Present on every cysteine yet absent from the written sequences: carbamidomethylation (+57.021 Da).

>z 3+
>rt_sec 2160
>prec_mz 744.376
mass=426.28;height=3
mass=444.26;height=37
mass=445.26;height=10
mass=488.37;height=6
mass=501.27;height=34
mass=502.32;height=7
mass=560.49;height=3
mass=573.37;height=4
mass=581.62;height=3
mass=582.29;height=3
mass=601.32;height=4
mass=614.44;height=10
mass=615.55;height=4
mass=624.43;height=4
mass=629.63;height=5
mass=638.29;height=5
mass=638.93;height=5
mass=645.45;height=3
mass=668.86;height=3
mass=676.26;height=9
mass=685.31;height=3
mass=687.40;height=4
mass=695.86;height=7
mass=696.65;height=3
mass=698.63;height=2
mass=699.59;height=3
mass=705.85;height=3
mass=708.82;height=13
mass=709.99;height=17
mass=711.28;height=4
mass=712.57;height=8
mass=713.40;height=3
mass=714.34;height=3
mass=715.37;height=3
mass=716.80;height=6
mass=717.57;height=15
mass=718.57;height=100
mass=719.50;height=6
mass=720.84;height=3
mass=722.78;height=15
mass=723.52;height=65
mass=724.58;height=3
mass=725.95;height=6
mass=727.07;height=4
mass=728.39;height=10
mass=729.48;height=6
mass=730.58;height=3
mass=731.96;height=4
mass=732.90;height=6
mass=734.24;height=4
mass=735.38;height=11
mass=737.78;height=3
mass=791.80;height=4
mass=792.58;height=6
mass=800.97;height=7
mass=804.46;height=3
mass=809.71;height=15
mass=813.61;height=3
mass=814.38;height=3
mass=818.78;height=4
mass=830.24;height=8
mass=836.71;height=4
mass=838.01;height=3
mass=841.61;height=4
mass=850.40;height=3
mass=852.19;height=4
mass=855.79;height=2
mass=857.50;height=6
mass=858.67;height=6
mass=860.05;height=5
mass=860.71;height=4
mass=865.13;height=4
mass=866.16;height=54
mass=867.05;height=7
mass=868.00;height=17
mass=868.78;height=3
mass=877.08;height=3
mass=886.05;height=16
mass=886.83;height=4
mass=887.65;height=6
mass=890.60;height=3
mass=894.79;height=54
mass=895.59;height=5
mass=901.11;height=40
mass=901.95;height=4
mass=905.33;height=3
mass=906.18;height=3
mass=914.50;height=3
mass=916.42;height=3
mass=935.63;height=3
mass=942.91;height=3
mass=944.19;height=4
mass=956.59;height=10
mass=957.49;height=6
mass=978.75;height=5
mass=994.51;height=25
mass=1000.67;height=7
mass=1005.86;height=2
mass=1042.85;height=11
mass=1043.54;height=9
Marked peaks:
b17^2: 894.79
b16^2: 866.16
y4: 444.26
y5: 501.27
y13^2: 709.99
b15^2: 809.71
b20^2: 1042.85
y7: 728.39
y6: 614.44
y4 iso1: 445.26
y9: 956.59
y5 iso1: 502.32
y9 iso1: 957.49
y7 iso1: 729.48
y6 iso1: 615.55
b6: 685.31
Best match: AKEQLDAGADYLDLNIGPAEK
Assignment confidence: near certain, 99%
Modified residues: none
Chemical formula: C97H155N25O35
Cleavages seen: 8 of 20
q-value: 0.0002
Source protein: Carbon monoxide dehydrogenase (acsE, A0A0U3EME7)
Order taken from the database: A1-D6, A7-G8, A9-L12, D13-L14, P18-E20

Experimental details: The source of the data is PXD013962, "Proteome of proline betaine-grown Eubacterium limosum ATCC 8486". Organism(s): Eubacterium limosum. Experimental condition: strain: ATCC 8486; material: cells; medium: defined medium with 50 mM proline betaine; treatment: growth substrate proline betaine. The proteins had been digested by trypsin. The instrument used was Orbitrap Fusion. Fragment tolerance: 0.5 m/z.